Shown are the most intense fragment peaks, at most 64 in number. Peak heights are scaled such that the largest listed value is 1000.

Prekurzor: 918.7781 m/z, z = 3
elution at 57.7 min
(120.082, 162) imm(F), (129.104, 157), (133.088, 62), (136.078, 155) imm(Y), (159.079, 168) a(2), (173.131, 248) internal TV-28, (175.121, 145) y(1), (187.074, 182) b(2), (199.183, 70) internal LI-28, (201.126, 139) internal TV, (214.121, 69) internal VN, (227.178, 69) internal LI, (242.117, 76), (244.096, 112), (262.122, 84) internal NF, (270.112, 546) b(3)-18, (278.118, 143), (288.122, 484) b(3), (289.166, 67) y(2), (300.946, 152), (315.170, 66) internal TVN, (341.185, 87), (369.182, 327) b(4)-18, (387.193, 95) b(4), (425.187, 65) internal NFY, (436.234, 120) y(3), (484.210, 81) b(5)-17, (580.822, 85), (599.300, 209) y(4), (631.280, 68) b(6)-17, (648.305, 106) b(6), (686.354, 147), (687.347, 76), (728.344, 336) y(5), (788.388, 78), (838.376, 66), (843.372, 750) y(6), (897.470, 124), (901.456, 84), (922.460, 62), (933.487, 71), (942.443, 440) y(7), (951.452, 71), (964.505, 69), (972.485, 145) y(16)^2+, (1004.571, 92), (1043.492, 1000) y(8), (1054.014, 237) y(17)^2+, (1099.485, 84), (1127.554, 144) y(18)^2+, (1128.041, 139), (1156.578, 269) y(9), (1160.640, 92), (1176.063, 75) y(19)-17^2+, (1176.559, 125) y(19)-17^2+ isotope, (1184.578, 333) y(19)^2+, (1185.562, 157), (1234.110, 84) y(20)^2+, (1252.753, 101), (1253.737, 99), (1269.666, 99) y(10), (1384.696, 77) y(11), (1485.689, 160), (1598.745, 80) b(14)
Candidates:
* DATVNFYTNDKTDLITVDEYFNR [99%]
Modified residues: none
Mass error: +11.0 ppm
Bonds covered: 17 of 22
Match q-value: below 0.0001
Neutral mass: 2753.312 Da

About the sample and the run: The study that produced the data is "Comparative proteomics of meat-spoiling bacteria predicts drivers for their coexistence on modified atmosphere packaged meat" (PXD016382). The sample: material: bacterial cells; medium: meat simulation medium; time: exponential growth phase. Protease for the digest: trypsin. Fragmentation was carried out by HCD, with Q Exactive HF-X as the instrument.